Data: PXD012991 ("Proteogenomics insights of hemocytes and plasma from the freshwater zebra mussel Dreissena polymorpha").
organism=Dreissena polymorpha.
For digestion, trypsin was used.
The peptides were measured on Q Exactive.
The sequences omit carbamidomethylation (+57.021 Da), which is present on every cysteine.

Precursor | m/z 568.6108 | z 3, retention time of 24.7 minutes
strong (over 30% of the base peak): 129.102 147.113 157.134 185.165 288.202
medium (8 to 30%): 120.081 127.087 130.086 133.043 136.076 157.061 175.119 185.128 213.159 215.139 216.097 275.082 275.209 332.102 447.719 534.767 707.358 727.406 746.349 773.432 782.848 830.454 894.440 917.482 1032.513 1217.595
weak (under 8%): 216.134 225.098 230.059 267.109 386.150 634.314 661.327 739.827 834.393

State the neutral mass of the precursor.
Taking the proton mass 1.00728 off the m/z and then multiplying by 3 gives 1702.811 Da.

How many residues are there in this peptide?
Residue count: 15.

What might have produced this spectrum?
VLCNGQDSGPCQLKK [99%]

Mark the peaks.
y1-H2O 129.10
y1-NH3 130.09
imm. C(cam) 133.04
y1 147.11
a2 185.17
b2 213.16
y2 275.21
internal CNG 332.10
internal PCQ 386.15
y6 773.43
y7 830.45
y8 917.48
y9 1032.51
y11 1217.60

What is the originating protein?
MD-2-related lipid-recognition domain-containing protein (DPMN_088796, A0A9D4QY75), residues 36 to 50.